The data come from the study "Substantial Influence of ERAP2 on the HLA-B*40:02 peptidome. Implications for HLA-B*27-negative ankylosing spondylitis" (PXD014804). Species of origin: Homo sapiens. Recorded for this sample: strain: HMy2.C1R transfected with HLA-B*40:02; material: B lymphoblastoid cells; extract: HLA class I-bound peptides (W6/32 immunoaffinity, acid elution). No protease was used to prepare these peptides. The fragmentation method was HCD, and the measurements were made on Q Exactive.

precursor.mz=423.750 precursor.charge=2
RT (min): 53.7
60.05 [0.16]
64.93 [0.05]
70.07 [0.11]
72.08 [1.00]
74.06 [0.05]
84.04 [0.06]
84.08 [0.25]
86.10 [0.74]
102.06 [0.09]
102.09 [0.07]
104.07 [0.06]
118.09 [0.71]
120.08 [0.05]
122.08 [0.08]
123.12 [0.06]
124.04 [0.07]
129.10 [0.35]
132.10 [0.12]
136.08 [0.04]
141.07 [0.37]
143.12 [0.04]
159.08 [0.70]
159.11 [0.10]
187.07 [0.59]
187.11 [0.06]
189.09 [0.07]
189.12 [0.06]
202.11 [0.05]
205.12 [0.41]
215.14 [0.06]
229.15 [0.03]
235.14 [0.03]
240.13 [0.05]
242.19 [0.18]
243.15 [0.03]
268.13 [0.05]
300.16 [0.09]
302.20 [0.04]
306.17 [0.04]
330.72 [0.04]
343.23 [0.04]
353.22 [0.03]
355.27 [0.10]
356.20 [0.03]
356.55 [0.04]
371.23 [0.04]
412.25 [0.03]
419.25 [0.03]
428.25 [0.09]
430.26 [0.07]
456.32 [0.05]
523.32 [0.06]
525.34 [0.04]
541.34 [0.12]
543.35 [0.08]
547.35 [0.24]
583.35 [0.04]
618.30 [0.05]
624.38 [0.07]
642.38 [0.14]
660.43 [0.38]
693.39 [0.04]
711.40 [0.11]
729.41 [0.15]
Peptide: GELKITSV
Match probability: 99%
Could also be: nothing close
Mods: none | Calculated monoisotopic mass: 845.4858 Da | Source protein: Proto-oncogene vav (VAV1, P15498) | Position in protein: 407-414 | Species: Homo sapiens | Precursor neutral mass: 845.485 Da
Assignments: y1 +V at 118.09 | y2 +S at 205.12 | y3 +T at 306.17 | y4 +I at 419.25 | y5 +K at 547.35 | y6 +L at 660.43 | y6++ at 330.72 | b2 +GE at 187.07 | b3 +L at 300.16 | b4 +K at 428.25 | b5 +I at 541.34 | b6 +T at 642.38 | b7 +S at 729.41 | y2-H2O at 187.11 | b5-H2O at 523.32 | b6-H2O at 624.38 | b7-H2O at 711.40 | b7-H2O++ at 356.20 | a2 at 159.08 | internal TS at 189.09 | internal IT at 215.14 | internal LK at 242.19 | internal KIT at 343.23 | internal ELK-H2O at 353.22 | internal LKI at 355.27 | internal ELK at 371.23 | internal KITS at 430.26 | internal LKIT at 456.32 | S immonium at 60.05 | V immonium at 72.08 | T immonium at 74.06 | E-H2O immonium at 84.04 | K-NH3 immonium at 84.08 | L/I immonium at 86.10 | E immonium at 102.06